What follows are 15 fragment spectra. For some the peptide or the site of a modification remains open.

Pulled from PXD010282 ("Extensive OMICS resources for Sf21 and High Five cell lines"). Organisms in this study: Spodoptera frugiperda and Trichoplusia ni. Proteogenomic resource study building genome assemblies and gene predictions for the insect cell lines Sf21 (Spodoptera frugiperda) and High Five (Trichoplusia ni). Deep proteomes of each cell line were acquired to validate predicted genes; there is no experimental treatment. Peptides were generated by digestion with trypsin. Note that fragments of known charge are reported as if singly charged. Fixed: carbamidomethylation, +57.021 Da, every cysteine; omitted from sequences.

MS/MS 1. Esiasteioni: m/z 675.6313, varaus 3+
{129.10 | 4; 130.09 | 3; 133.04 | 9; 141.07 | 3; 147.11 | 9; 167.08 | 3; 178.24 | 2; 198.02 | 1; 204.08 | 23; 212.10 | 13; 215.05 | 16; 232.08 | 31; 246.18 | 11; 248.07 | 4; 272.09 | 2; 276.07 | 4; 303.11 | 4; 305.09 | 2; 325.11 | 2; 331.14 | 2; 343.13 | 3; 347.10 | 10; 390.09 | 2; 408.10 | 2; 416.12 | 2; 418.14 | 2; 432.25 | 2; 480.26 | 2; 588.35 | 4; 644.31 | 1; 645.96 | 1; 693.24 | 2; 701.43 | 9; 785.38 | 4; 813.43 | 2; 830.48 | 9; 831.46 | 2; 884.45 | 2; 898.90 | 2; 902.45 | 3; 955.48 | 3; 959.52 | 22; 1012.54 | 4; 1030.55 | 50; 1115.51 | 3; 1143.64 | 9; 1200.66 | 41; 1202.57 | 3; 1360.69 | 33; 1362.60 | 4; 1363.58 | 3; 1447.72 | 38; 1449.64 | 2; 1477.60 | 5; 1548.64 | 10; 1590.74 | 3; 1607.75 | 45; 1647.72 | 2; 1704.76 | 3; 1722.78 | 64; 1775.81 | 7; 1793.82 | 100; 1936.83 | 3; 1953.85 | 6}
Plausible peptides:
1. ACADCSCGLAEELRGEVK: 0.99
Matched peaks:
ion	m/z
y(1)-H2O+	129.10
y(1)-NH3+	130.09
imm C(cam)	133.04
y(1)+	147.11
a(2)+	204.08
b(2)+	232.08
y(2)+	246.18
internal CS	248.07
internal DC	276.07
b(3)+	303.11
internal SCG	305.09
internal CGL	331.14
internal CAD	347.10
internal CSC-H2O	390.09
internal CSC	408.10
b(4)+	418.14
y(4)+	432.25
y(8)++	480.26
y(5)+	588.35
y(6)+	701.43
y(7)+	830.48
y(8)+	959.52
y(9)-H2O+	1012.54
y(9)+	1030.55
y(10)+	1143.64
y(11)+	1200.66
y(12)+	1360.69
y(13)+	1447.72
y(14)-NH3+	1590.74
y(14)+	1607.75
y(15)-H2O+	1704.76
y(15)+	1722.78
y(16)-H2O+	1775.81
y(16)+	1793.82
y(17)-NH3+	1936.83
y(17)+	1953.85

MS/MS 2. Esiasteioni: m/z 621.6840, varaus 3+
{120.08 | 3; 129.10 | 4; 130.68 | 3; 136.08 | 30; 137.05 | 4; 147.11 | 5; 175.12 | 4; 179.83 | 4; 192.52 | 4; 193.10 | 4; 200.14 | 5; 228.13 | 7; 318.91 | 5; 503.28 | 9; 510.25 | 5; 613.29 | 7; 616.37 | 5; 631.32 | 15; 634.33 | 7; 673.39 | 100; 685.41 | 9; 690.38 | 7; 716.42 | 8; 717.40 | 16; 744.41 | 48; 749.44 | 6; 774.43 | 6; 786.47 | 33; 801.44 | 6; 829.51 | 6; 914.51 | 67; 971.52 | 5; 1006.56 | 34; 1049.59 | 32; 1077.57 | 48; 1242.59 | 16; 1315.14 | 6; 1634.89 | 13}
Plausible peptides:
1. FERPTIIGYIGLENLK: 0.99
Matched peaks:
ion	m/z
imm F	120.08
y(1)-H2O+	129.10
imm Y	136.08
y(1)+	147.11
internal NL-CO	200.14
internal NL	228.13
y(4)+	503.28
y(5)+	616.37
b(5)+	631.32
y(6)+	673.39
b(6)+	744.41
y(7)+	786.47
b(8)+	914.51
y(9)+	1006.56
a(9)+	1049.59
b(9)+	1077.57

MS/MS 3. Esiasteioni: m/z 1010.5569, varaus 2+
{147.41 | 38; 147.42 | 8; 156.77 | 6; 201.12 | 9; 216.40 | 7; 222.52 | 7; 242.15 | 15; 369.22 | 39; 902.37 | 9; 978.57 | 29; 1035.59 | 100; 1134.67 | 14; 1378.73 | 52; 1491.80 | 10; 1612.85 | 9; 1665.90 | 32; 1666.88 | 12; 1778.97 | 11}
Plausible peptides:
1. QIISSIDEVGPTALLNPPR: 0.90
Matched peaks:
ion	m/z
internal IS	201.12
b(2)+	242.15
y(3)+	369.22
y(9)+	978.57
y(10)+	1035.59
y(11)+	1134.67
y(13)+	1378.73
y(14)+	1491.80
y(16)+	1665.90
y(17)+	1778.97

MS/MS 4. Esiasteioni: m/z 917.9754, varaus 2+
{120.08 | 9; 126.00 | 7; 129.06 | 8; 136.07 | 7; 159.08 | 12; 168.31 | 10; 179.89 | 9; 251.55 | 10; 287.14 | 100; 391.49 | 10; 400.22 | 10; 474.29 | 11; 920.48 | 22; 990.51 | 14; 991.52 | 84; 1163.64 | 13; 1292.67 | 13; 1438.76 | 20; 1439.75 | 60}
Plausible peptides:
1. SAQIFEAVGLSEEVIDK: 0.90
Matched peaks:
ion	m/z
imm F	120.08
b(2)+	159.08
b(3)+	287.14
b(4)+	400.22
y(4)+	474.29

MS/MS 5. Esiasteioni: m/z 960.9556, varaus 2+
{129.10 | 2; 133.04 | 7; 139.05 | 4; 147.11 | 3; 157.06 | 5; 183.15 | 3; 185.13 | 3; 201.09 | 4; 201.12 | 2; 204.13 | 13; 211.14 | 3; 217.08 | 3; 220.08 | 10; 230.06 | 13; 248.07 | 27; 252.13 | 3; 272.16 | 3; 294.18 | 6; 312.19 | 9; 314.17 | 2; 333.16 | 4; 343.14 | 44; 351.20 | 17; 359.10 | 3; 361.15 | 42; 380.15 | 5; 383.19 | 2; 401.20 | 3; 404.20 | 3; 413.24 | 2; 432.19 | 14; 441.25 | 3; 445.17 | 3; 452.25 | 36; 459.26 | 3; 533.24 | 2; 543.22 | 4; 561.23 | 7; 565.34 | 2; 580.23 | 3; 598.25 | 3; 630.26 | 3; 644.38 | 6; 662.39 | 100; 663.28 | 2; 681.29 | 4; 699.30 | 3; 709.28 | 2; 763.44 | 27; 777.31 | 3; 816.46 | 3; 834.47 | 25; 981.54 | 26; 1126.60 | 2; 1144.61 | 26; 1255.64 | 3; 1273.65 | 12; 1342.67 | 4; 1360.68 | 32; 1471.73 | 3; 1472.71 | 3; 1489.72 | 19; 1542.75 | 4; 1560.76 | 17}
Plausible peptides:
1. CSLAESEYFATPITFGK: 0.99
Matched peaks:
ion	m/z
y(1)-H2O+	129.10
a(1)+	133.04
y(1)+	147.11
internal PI-CO	183.15
internal LA	185.13
internal AE	201.09
internal SL	201.12
y(2)+	204.13
internal PI	211.14
internal ES	217.08
a(2)+	220.08
b(2)-H2O+	230.06
b(2)+	248.07
internal SLA	272.16
internal TPI-H2O	294.18
internal TPI	312.19
internal LAE	314.17
a(3)+	333.16
b(3)-H2O+	343.14
y(3)+	351.20
b(3)+	361.15
internal SEY	380.15
internal SLAE	401.20
a(4)+	404.20
b(4)+	432.19
y(4)+	452.25
internal PITF	459.26
a(5)+	533.24
b(5)+	561.23
y(5)+	565.34
b(6)-H2O+	630.26
y(6)-H2O+	644.38
y(6)+	662.39
y(7)+	763.44
b(7)+	777.31
y(8)-H2O+	816.46
y(8)+	834.47
y(9)+	981.54
y(10)-H2O+	1126.60
y(10)+	1144.61
y(11)-H2O+	1255.64
y(11)+	1273.65
y(12)-H2O+	1342.67
y(12)+	1360.68
y(13)+	1489.72
y(14)-H2O+	1542.75
y(14)+	1560.76

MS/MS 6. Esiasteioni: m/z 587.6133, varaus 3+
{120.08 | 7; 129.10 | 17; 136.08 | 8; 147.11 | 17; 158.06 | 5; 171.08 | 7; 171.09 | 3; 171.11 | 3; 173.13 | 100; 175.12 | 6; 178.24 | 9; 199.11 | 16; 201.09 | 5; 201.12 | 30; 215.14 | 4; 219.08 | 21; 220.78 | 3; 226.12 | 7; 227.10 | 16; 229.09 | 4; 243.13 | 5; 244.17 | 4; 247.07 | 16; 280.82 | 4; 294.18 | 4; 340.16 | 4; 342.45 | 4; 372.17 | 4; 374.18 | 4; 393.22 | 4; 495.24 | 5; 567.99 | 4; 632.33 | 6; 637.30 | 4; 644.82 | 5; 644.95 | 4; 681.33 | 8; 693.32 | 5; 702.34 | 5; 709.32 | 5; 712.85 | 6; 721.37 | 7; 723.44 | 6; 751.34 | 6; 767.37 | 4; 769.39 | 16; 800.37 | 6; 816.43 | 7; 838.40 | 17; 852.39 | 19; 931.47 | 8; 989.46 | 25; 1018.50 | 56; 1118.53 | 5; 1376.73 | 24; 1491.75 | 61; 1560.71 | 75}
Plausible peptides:
1. TVAEIEEHMANGANFK: 0.90
Matched peaks:
ion	m/z
imm F	120.08
y(1)-H2O+	129.10
y(1)+	147.11
internal VA	171.11
a(2)+	173.13
internal AE	201.09
b(2)+	201.12
internal EI-CO	215.14
internal EI	243.13
a(3)+	244.17
y(2)+	294.18
y(9)++	495.24
y(7)+	721.37
y(8)+	852.39
y(9)+	989.46
y(10)+	1118.53
y(14)+	1560.71

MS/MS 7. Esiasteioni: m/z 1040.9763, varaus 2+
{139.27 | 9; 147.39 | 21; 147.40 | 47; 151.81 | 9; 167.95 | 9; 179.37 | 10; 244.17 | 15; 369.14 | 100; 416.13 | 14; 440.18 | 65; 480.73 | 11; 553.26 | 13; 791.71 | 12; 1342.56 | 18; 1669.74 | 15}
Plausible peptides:
1. [Gln->pyro-Glu]-QEQALSVSQDNFDTWTTK: 0.60
2. anything else: 0.40
Matched peaks:
ion	m/z
b(3)+	369.14
b(4)+	440.18
b(5)+	553.26

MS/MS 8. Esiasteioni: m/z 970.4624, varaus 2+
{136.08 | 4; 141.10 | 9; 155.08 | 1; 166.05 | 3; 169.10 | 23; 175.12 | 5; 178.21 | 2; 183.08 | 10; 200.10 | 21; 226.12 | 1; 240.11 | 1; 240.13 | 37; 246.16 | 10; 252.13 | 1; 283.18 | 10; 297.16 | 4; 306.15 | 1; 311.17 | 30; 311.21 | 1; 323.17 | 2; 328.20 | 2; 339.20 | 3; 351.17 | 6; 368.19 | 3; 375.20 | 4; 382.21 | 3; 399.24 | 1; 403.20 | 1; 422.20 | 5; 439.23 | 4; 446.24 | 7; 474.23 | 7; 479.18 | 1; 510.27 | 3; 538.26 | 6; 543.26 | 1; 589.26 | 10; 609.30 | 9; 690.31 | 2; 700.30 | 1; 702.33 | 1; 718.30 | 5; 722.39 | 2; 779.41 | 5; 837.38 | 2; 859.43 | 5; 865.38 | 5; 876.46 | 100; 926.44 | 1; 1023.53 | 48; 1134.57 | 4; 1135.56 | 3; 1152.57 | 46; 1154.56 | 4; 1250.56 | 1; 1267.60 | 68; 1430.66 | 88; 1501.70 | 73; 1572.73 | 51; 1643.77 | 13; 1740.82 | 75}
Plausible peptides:
1. AQPAAAYDEFPGLAYEAR: 0.99
Matched peaks:
ion	m/z
imm Y	136.08
internal PA-CO	141.10
internal PG	155.08
internal PA	169.10
y(1)+	175.12
b(2)-NH3+	183.08
b(2)+	200.10
internal QP	226.12
internal PAA	240.13
y(2)+	246.16
b(3)+	297.16
internal AAY	306.15
internal PAAA	311.17
internal PGLA	339.20
b(4)-NH3+	351.17
b(4)+	368.19
y(3)+	375.20
b(5)-NH3+	422.20
b(5)+	439.23
internal PAAAY	474.23
internal AYDE	479.18
b(6)+	510.27
y(4)+	538.26
internal PAAAYD	589.26
y(5)+	609.30
y(6)+	722.39
y(7)+	779.41
y(8)-NH3+	859.43
y(8)+	876.46
y(9)+	1023.53
y(10)+	1152.57
y(11)-NH3+	1250.56
y(11)+	1267.60
y(12)+	1430.66
y(13)+	1501.70
y(14)+	1572.73
y(15)+	1643.77
y(16)+	1740.82

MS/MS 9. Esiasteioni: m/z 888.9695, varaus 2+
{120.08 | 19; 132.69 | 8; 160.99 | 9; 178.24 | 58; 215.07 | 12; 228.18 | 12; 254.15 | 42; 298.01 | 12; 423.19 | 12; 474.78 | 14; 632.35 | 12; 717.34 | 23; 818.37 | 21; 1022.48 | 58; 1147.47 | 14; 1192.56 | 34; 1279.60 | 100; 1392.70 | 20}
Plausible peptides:
1. ASIILSGLGFTPDMQAR: 0.90
Matched peaks:
ion	m/z
imm F	120.08
b(3)-H2O+	254.15
y(6)+	717.34
y(7)+	818.37
y(9)+	1022.48
y(11)+	1192.56
y(12)+	1279.60
y(13)+	1392.70

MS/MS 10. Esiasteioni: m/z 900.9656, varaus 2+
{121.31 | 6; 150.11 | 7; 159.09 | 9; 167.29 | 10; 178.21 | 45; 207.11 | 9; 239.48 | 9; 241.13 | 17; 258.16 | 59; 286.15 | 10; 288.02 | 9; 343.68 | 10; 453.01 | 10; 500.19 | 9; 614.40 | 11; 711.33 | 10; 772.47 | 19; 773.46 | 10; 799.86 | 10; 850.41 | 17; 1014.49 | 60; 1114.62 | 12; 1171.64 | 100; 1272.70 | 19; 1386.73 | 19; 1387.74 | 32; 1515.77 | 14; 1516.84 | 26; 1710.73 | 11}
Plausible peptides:
1. WVENTGDVQSAALLAAR: 0.90
Matched peaks:
ion	m/z
imm W	159.09
a(2)+	258.16
b(2)+	286.15
y(6)+	614.40
y(8)+	772.47
y(11)+	1114.62
y(12)+	1171.64
y(13)+	1272.70
y(14)+	1386.73
y(14)+ iso1	1387.74
y(15)+	1515.77

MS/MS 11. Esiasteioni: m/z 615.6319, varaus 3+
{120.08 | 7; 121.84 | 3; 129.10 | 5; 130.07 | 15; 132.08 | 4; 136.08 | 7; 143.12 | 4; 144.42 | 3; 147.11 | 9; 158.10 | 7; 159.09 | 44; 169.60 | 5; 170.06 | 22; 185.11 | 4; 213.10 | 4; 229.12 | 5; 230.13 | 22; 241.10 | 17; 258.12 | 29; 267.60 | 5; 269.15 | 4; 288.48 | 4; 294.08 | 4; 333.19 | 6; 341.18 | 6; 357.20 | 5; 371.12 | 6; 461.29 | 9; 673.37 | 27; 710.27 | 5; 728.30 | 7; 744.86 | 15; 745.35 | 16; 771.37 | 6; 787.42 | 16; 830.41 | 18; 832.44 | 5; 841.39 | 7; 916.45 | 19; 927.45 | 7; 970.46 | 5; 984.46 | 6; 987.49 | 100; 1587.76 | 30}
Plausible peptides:
1. WAVGDDTIAENPDKWK: 0.99
Matched peaks:
ion	m/z
y(1)-H2O+	129.10
y(1)+	147.11
imm W	159.09
a(2)+	230.13
b(2)+	258.12
y(2)+	333.19
internal PDK	341.18
b(3)+	357.20
y(3)+	461.29
y(5)+	673.37
y(13)++	744.86
y(6)+	787.42
b(15)-NH3++	841.39
y(7)+	916.45
y(8)-NH3+	970.46
y(8)+	987.49
y(14)+	1587.76

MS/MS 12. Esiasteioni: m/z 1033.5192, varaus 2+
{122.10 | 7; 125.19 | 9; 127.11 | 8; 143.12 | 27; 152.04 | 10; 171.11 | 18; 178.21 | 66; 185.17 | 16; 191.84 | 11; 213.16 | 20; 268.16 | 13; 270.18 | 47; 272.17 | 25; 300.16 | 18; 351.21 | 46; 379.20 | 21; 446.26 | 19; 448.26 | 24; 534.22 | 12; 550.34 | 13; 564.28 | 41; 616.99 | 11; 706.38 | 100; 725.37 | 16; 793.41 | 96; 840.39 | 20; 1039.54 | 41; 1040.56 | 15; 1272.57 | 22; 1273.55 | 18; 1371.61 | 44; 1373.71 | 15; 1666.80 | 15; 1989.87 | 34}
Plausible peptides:
1. LVGLEEGDDVFVSPYADLK: 0.90
Matched peaks:
ion	m/z
a(2)+	185.17
b(2)+	213.16
b(3)+	270.18
internal GLE	300.16
y(4)+	446.26
y(6)+	706.38
y(7)+	793.41
y(9)+	1039.54

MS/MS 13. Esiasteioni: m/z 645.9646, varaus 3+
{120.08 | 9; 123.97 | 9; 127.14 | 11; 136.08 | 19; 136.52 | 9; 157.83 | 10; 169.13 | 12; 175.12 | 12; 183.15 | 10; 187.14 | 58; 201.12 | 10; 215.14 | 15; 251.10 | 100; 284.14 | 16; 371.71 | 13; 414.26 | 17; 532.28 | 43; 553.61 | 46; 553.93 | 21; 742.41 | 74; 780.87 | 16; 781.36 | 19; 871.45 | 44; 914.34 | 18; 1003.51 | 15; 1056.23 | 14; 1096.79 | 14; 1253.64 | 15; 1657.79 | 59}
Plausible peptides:
1. DYPWDEKMEPIDIER: 0.90
Matched peaks:
ion	m/z
imm Y	136.08
y(1)+	175.12
a(2)+	251.10
internal PW	284.14
y(6)++	371.71
y(4)+	532.28
y(6)+	742.41
y(12)++	780.87
y(7)+	871.45
y(13)+	1657.79

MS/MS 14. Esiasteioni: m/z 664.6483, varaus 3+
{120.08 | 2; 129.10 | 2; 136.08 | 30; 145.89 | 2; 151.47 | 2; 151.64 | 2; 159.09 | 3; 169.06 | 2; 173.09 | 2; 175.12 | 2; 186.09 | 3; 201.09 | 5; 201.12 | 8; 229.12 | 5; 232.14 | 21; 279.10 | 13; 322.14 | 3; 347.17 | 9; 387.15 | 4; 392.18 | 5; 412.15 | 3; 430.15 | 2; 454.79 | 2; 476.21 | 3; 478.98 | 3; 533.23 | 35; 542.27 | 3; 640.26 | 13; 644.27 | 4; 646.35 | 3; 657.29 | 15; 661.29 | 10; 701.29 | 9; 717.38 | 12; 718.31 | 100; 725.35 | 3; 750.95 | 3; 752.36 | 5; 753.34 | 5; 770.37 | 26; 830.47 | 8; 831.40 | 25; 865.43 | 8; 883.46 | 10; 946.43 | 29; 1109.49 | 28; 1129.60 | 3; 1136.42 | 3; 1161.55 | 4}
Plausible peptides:
1. LDAGNGEIIYDIGQGEDGR: 0.99
Matched peaks:
ion	m/z
imm Y	136.08
y(1)+	175.12
internal GQ	186.09
a(2)+	201.12
b(2)+	229.12
y(2)+	232.14
internal YD	279.10
y(6)-H2O++	322.14
y(3)+	347.17
internal IYD	392.18
y(4)+	476.21
y(5)+	533.23
b(7)-NH3+	640.26
y(6)-NH3+	644.27
b(7)+	657.29
y(6)+	661.29
y(7)-NH3+	701.29
y(7)+	718.31
b(8)-H2O+	752.36
b(8)-NH3+	753.34
b(8)+	770.37
y(8)+	831.40
b(9)-H2O+	865.43
b(9)+	883.46
y(9)+	946.43
y(10)+	1109.49
b(11)+	1161.55

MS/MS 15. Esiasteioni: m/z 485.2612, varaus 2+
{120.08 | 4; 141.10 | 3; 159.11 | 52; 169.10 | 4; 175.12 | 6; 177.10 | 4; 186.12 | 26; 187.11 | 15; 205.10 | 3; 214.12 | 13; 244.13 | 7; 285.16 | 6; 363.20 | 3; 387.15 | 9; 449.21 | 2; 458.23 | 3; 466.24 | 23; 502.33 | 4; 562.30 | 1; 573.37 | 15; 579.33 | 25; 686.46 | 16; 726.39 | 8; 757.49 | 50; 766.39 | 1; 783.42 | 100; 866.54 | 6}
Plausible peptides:
1. SVGFLGSFR: 0.99
Matched peaks:
ion	m/z
imm F	120.08
a(2)+	159.11
b(2)-H2O+	169.10
y(1)+	175.12
internal GF-CO	177.10
b(2)+	187.11
internal GF	205.10
b(3)+	244.13
y(4)-NH3+	449.21
y(4)+	466.24
y(5)-NH3+	562.30
y(5)+	579.33
y(6)+	726.39
y(7)-NH3+	766.39
y(7)+	783.42